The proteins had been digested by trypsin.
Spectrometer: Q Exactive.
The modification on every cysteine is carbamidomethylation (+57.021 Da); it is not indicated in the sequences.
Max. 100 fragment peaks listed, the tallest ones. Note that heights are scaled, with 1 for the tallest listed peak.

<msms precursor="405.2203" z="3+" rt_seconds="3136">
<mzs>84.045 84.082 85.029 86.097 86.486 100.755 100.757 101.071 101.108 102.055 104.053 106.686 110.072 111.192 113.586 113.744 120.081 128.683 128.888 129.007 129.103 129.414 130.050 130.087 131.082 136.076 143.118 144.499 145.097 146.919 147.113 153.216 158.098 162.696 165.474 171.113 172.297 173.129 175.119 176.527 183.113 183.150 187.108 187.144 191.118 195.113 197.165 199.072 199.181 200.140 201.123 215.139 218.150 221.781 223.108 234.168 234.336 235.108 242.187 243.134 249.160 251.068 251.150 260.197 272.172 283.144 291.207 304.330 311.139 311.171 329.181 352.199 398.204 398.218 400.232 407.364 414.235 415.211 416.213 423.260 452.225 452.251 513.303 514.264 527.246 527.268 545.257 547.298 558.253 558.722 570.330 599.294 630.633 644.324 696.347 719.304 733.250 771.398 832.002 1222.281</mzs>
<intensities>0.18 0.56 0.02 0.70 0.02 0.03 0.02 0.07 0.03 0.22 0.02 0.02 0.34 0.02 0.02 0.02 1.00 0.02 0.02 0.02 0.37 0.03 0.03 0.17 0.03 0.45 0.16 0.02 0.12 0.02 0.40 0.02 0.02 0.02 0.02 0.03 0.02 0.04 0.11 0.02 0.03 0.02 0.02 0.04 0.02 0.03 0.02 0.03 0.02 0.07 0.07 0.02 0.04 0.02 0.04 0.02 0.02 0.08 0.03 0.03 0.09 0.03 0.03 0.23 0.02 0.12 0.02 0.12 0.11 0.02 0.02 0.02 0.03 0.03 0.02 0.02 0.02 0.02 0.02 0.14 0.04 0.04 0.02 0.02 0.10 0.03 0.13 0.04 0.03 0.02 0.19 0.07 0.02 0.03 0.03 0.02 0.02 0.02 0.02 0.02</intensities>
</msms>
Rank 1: KAESEVFYLK [0.99]
Modifications: none
Molecular formula: C57H88N12O17
Calculated monoisotopic mass: 1212.6390 Da
Mass error: +0.0 ppm
Bond coverage: 8 of 9
Precursor neutral mass: 1212.639 Da
Assigned peaks: [(84.05, "immonium E-H2O"), (84.08, "immonium K-NH3"), (86.10, "immonium L/I"), (101.11, "a_1+"), (102.06, "immonium E"), (120.08, "immonium F"), (129.10, "y_1-H2O+"), (130.09, "y_1-NH3+"), (136.08, "immonium Y"), (147.11, "y_1+"), (183.11, "b_2-NH3+"), (200.14, "b_2+"), (242.19, "y_2-H2O+"), (260.20, "y_2+"), (283.14, "internal-FY-CO"), (311.14, "internal-FY"), (311.17, "b_3-H2O+"), (329.18, "b_3+"), (398.20, "b_4-H2O+"), (416.21, "b_4+"), (423.26, "y_3+"), (527.25, "b_5-H2O+"), (545.26, "b_5+"), (570.33, "y_4+"), (644.32, "b_6+")]